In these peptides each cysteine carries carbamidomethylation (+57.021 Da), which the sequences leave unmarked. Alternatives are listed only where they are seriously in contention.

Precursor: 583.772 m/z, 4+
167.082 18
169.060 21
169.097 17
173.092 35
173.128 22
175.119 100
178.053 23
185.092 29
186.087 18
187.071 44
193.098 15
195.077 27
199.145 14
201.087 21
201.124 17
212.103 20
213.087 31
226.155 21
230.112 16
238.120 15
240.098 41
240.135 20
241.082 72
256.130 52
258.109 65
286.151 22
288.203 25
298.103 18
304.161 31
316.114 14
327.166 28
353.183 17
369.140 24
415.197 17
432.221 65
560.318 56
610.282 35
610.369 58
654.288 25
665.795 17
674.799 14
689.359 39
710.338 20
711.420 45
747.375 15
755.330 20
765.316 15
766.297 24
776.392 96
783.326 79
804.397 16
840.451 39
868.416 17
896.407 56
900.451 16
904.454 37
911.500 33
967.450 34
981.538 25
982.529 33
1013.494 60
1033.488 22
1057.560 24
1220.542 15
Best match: QEQERELAEGEEQSEKQER
Match confidence: 99%
Matched intensity: 55%
Cleavages seen: 11 of 18
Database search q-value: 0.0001
Observed mass: 2331.059 Da
Stretches of unproven order: Q1-E2, Q3-A8, G10-E11
Fragment matches: int. EG-H2O 169.060, int. AE-CO 173.092, y1 175.119, int. EG 187.071, int. AE 201.087, a2 230.112, b2-H2O 240.098, b2-NH3 241.082, b2 258.109, y2-H2O 286.151, int. EGE-H2O 298.103, y2 304.161, int. EGE 316.114, b3-NH3 369.140, y3-NH3 415.197, y3 432.221, y4 560.318, y10++ 610.282, b5-NH3 654.288, y11-H2O++ 665.795, y11++ 674.799, y5 689.359, y6 776.392, b6-NH3 783.326, b7-NH3 896.407, y7 904.454, b8-NH3 967.450, y8 1033.488

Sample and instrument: Species of origin: Homo sapiens. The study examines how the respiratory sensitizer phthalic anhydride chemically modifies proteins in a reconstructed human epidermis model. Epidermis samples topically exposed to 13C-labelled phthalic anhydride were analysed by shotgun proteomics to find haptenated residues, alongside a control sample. Recorded for this sample: material: reconstructed human epidermis; treatment: phthalic anhydride (13C). Cleavage enzyme: trypsin. Acquired on Q Exactive HF.